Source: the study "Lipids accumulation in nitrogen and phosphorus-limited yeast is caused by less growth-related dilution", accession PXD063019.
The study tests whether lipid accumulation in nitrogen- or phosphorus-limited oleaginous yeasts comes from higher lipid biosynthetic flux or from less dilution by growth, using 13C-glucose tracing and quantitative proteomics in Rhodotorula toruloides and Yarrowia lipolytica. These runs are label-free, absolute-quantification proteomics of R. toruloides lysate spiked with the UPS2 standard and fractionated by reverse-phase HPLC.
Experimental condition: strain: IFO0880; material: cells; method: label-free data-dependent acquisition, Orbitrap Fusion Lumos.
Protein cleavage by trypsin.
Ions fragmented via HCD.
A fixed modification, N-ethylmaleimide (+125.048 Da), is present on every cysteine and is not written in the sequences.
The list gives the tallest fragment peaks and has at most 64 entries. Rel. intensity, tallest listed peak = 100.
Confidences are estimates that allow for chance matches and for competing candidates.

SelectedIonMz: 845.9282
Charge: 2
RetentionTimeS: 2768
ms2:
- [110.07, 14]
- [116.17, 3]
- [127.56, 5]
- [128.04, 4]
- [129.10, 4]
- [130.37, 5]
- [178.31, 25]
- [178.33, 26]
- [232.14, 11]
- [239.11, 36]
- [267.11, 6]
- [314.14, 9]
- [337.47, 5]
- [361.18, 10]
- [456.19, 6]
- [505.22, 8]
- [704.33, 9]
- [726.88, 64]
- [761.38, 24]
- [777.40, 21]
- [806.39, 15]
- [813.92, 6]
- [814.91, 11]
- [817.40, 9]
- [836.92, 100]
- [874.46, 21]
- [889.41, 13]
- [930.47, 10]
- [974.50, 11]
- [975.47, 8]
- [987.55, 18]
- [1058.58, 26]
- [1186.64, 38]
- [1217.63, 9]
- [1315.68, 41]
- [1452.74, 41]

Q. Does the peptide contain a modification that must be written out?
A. The answer is no.

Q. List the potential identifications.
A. HTHEQAIISAIEEGR
How sure: 99%
Other candidates: none found

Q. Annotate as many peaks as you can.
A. y2 at 232.14; y3 at 361.18; y7 at 761.38; y8 at 874.46; y9 at 987.55; y10 at 1058.58; y11 at 1186.64; y12 at 1315.68; y13 at 1452.74; y13 2+ at 726.88; y14 2+ at 777.40; b2 at 239.11; b4 at 505.22; b7 at 817.40; b8 at 930.47; precursor-H2O 2+ at 836.92; int. HE at 267.11; imm H at 110.07

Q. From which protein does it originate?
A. BY PROTMAP: gi|342321228|gb|EGU13163.1| Nucleoporin-interacting protein NIC96 [Rhodotorula glutinis ATCC 204091] (FGENESH: predicted gene_7.4, A0A0K3CFL4, Rhodotorula toruloides), residues 955 to 969 (not unique: other genes encoding it, 3).

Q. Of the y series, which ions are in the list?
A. y2, y3, y7, y8, y9, y10, y11, y12, y13 and y14.

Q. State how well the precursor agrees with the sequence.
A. The calculated value is m/z 845.9290, and the resulting error is -0.9 ppm.